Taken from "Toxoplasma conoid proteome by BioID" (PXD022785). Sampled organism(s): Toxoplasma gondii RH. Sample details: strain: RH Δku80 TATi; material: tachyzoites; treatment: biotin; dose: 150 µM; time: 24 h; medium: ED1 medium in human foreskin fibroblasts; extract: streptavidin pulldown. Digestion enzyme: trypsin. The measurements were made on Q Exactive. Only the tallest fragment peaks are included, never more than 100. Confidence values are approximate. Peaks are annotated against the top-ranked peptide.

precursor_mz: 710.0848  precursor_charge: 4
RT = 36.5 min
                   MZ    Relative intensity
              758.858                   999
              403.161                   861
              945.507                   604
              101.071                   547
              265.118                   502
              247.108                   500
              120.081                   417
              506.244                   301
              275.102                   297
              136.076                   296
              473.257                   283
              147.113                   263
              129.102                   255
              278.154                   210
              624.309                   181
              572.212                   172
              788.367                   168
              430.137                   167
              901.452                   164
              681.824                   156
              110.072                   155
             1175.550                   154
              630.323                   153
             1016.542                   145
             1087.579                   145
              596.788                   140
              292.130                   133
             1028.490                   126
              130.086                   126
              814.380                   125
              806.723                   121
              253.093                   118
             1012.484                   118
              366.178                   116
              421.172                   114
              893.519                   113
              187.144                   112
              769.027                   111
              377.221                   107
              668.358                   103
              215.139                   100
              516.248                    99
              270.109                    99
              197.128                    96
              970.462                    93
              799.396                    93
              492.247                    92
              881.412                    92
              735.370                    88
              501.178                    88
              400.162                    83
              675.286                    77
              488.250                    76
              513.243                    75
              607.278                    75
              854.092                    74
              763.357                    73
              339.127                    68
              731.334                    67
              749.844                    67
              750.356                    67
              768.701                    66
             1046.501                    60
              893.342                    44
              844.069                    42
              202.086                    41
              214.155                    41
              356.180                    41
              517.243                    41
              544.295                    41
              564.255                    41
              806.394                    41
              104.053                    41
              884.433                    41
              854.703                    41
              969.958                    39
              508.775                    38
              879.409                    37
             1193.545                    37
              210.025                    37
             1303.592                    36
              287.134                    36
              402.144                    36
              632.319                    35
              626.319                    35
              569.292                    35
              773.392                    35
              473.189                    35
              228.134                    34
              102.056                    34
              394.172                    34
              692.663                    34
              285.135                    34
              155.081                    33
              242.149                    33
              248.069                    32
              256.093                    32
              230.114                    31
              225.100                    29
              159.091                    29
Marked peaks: 147.113 -> y1 +K; 278.154 -> y2 +M; 377.221 -> y3 +V; 492.247 -> y4 +D; 607.278 -> y5 +D; 735.370 -> y6 +K; 945.507 -> y8 +PL; 473.257 -> y8++; 1016.542 -> y9 +A; 508.775 -> y9++; 1087.579 -> y10 +A; 544.295 -> y10++; 624.309 -> y11++ +C(cam); 681.824 -> y12++ +N(deam); 758.858 -> y14++ +PG; 506.244 -> y14+++; 969.958 -> y17++ +FFQ; 692.663 -> y18+++ +H; 768.701 -> y20+++ +ID; 806.394 -> y21+++ +I; 421.172 -> b3 +EYQ; 1046.501 -> b8; 129.102 -> y1-H2O; 130.086 -> y1-NH3; 750.356 -> y14-NH3++; 814.380 -> y15-NH3++; 275.102 -> b2-H2O; 403.161 -> b3-H2O; 516.248 -> b4-H2O; 881.412 -> b7-H2O; 1028.490 -> b8-H2O; 1175.550 -> b9-H2O; 102.056 -> a1; 265.118 -> a2; 155.081 -> PG internal; 214.155 -> QI-CO internal; 225.100 -> DH-CO internal; 242.149 -> QI internal; 253.093 -> DH internal; 270.109 -> PGN(deam) internal; 285.135 -> HF internal; 292.130 -> YQ internal; 366.178 -> IDH internal; 400.162 -> DHF internal; 430.137 -> PGN(deam)C(cam) internal; 501.178 -> PGN(deam)C(cam)A internal; 513.243 -> IDHF internal; 569.292 -> PLKDD internal; 572.212 -> PGN(deam)C(cam)AA internal; 668.358 -> PLKDDV internal; 101.071 -> imm. Q; 104.053 -> imm. M; 110.072 -> imm. H; 120.081 -> imm. F; 136.076 -> imm. Y
Putative peptide: EYQIIDHFFQPGN(deam)C(cam)AAPLKDDVMK (confident, 98%)
Mods: deamidation on N13 and carbamidomethylation on C14 | Molecular formula: C127H189N31O39S2 | Calculated mass: 2836.3200 Da | Share of listed intensity explained: 74% | Bond coverage: 17 of 23 | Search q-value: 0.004 | Species: Toxoplasma gondii | Measured neutral mass: 2836.310 Da